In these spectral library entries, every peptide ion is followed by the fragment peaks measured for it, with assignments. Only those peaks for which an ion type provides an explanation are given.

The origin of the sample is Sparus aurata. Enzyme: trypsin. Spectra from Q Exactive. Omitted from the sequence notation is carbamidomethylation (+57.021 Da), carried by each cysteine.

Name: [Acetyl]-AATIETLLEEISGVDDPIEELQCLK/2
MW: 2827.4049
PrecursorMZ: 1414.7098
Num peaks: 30
242.150 36 internal LQ
268.129 121 b3-H2O
286.140 118 b3
381.213 325 b4-H2O
399.224 324 b4
420.226 170 y3
457.266 68 internal IETL
528.267 237 b5
530.277 93 y4-H2O
548.287 101 y4
611.303 613 b6-H2O
629.314 220 b6
661.369 106 y5
710.371 46 internal PIEELQ
724.387 999 b7-H2O
742.398 271 b7
790.412 72 y6
855.481 313 b8
919.455 109 y7
984.525 152 b9
1113.568 65 b10
1129.591 410 y9
1244.616 96 y10
1359.643 263 y11
1458.699 81 y12
1515.738 310 y13
1602.764 235 y14
1844.877 96 y16
1973.946 50 y17
2087.018 55 y18
Reliability: 0.99

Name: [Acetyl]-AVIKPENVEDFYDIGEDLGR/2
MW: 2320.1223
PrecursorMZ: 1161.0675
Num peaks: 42
175.118 54 y1
185.128 22 a2
199.107 26 internal PE-CO
213.123 678 b2
213.159 18 internal VI
226.154 19 internal KP
227.102 35 internal PE
232.140 40 y2
242.185 234 internal IK
298.212 167 a3
300.154 41 internal IGE
326.206 230 b3
341.144 38 internal PEN
345.223 259 y3
440.212 44 internal PENV
460.250 56 y4
551.353 31 b5
569.256 18 internal PENVE
646.313 101 y6
680.396 18 b6
684.284 23 internal PENVED
759.396 328 y7
874.423 69 y8
934.417 52 y16 2+
989.959 30 y17-NH3 2+
998.464 130 y17 2+
1037.483 56 y9
1055.008 44 y18 2+
1137.577 38 b10
1184.554 204 y10
1299.580 74 y11
1300.582 75 y11 isotope
1428.620 124 y12
1527.689 59 y13
1562.732 41 b13
1641.736 79 y14
1770.771 35 y15
1849.819 28 y16-H2O
1850.811 42 y16-NH3
1867.829 999 y16
1976.905 20 b17
1995.924 91 y17
Reliability: 0.99